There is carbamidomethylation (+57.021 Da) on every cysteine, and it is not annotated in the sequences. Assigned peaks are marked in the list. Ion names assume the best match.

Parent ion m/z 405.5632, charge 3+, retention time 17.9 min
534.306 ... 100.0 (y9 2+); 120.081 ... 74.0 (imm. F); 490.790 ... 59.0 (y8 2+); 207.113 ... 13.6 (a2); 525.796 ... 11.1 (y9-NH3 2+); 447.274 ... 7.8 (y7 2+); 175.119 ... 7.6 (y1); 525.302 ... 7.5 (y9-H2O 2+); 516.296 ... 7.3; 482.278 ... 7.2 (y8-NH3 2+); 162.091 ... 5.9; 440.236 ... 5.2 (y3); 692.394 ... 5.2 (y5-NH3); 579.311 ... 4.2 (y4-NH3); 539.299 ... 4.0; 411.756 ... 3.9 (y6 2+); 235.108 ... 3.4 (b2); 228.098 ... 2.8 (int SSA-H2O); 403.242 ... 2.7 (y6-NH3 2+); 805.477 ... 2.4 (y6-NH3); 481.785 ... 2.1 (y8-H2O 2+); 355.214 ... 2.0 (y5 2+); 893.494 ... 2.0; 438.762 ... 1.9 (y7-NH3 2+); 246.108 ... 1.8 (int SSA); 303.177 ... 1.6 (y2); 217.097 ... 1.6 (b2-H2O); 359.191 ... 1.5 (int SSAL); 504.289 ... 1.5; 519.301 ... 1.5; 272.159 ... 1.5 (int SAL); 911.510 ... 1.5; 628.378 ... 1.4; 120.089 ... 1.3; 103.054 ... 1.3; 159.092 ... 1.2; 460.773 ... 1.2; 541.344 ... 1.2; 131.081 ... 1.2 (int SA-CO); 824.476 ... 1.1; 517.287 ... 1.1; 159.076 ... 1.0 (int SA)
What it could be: {"FSSALIRHQR": 0.99}
Molecular formula: C53H87N19O14; Mass error: -0.2 ppm; Bonds covered: 8 of 9; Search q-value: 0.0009; Precursor neutral mass: 1213.668 Da

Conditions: Conditions of this sample: run type: standard; material: synthetic tryptic peptide pool. Mass spectrometer: Orbitrap Fusion ETD. Fragmentation method: HCD. These are synthetic peptides, not a digest.